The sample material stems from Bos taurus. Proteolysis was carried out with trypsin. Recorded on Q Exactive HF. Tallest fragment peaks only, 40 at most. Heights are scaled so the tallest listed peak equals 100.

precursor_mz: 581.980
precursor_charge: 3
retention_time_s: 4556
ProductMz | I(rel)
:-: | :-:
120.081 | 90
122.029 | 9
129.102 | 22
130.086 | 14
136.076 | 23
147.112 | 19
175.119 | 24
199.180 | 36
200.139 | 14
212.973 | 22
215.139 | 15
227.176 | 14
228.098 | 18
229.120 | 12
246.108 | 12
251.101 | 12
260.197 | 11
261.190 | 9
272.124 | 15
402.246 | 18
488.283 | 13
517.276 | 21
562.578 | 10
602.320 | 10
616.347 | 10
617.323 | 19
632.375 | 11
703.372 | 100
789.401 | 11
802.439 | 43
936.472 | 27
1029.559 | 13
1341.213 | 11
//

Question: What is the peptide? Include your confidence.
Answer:
1. SSAVGDVVNLVSVDVQR [0.99]

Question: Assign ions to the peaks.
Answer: 175.119 is y1 | 228.098 is b3-H2O | 246.108 is b3 | 272.124 is VGD internal | 402.246 is y3 | 517.276 is y4 | 616.347 is y5 | 703.372 is y6 | 802.439 is y7 | 1029.559 is y9

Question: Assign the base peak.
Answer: m/z 703.372 is y6: the last 6 residues (SVDVQR), charge 1+.

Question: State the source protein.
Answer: ATP-binding cassette sub-family C member 6 (ABCC6, G5E626), residues 403 to 419.

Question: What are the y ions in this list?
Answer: y1, y3, y4, y5, y6, y7 and y9.

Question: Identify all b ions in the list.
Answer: b3.